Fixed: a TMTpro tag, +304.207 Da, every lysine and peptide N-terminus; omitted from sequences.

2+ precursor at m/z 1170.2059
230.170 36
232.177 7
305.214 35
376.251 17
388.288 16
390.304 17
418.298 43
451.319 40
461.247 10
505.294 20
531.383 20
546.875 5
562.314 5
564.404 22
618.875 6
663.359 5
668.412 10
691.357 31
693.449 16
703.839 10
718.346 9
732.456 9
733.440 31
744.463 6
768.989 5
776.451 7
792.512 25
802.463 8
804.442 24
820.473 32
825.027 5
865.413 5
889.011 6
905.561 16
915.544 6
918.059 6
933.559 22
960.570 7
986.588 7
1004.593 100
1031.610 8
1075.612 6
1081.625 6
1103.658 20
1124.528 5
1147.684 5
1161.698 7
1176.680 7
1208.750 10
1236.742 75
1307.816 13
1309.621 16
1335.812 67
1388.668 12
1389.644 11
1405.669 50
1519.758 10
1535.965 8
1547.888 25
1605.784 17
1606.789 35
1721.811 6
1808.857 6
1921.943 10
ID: AEGEIKVPDVELK (confidence 0.99)
Mods: only the fixed ones
Monoisotopic mass: 2338.3929 Da
Mass error: +1.8 ppm
Share of listed intensity explained: 54%
Backbone bonds with an ion: 11 of 12
Protein: AHNAK nucleoprotein (Ahnak, E9Q616)
Organism: Mus musculus
Measured neutral mass: 2338.397 Da
Stretches of unproven order: P8-D9
Ions assigned: 451.32 is y1 +K; 564.40 is y2 +L; 693.45 is y3 +E; 792.51 is y4 +V; 1004.59 is y6 +PD; 1103.66 is y7 +V; 1535.97 is y8 +K; 825.03 is y9²⁺ +I; 918.06 is y11²⁺ +GE; 376.25 is b1 +A; 505.29 is b2 +E; 562.31 is b3 +G; 691.36 is b4 +E; 804.44 is b5 +I; 1236.74 is b6 +K; 618.88 is b6²⁺; 1335.81 is b7 +V; 668.41 is b7²⁺; 1547.89 is b9 +PD; 986.59 is y6-H2O; 663.36 is a4; 776.45 is a5; 1208.75 is a6; 1307.82 is a7; 1161.70 is parent-NH3²⁺; 732.46 is int(GEIK); 305.21 is tag ion

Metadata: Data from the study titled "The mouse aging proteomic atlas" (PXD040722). The sample comes from Mus musculus. Experimental condition: strain: C57BL/6J; genotype: wild type; mixed in run: ages 6, 15, 24 and 30 months. The peptides result from digestion with trypsin. Instrument = Orbitrap Fusion Lumos.